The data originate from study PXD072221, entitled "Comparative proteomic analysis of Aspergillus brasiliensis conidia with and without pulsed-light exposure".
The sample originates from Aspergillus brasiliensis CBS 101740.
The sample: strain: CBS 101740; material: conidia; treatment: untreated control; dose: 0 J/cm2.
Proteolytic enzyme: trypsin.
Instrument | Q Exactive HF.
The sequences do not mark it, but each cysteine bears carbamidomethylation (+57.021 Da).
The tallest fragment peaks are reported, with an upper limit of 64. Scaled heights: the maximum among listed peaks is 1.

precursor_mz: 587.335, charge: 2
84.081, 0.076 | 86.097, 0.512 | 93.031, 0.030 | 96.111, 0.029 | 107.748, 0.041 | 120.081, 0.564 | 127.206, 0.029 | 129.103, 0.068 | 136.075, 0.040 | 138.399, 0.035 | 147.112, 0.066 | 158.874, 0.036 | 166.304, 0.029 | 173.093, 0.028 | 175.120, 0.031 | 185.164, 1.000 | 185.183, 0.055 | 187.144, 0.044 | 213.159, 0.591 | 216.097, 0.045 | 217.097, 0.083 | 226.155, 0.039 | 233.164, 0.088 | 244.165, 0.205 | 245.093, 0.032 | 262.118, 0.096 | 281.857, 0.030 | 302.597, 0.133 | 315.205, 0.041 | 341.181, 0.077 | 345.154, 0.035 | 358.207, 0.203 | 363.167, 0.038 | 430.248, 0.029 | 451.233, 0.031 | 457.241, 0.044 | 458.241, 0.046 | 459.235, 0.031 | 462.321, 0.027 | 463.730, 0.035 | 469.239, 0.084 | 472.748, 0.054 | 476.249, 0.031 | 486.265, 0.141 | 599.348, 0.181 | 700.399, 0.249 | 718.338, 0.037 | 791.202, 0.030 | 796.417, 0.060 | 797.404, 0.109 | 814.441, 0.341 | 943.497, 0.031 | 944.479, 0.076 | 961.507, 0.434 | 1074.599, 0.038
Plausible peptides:
1. VLFNTLQNPK: 0.99
PTMs: none
Formula: C54H88N14O15
Calculated mass: 1172.6554 Da
Backbone bonds with an ion: 9 of 9
Protein's organism: Aspergillus brasiliensis
Annotation: 84.081 [K-NH3 immonium], 86.097 [L/I immonium], 120.081 [F immonium], 129.103 [y1-H2O], 147.112 [y1], 185.164 [a2], 213.159 [b2], 216.097 [internal-NT], 226.155 [y2-H2O], 244.165 [y2], 262.118 [internal-FN], 341.181 [y3-NH3], 345.154 [internal-FNT-H2O], 358.207 [y3], 363.167 [internal-FNT], 457.241 [b4-NH3], 469.239 [y4-NH3], 472.748 [y8-NH3++], 476.249 [internal-LFNT], 486.265 [y4], 599.348 [y5], 700.399 [y6], 814.441 [y7], 943.497 [y8-H2O], 944.479 [y8-NH3], 961.507 [y8], 1074.599 [y9]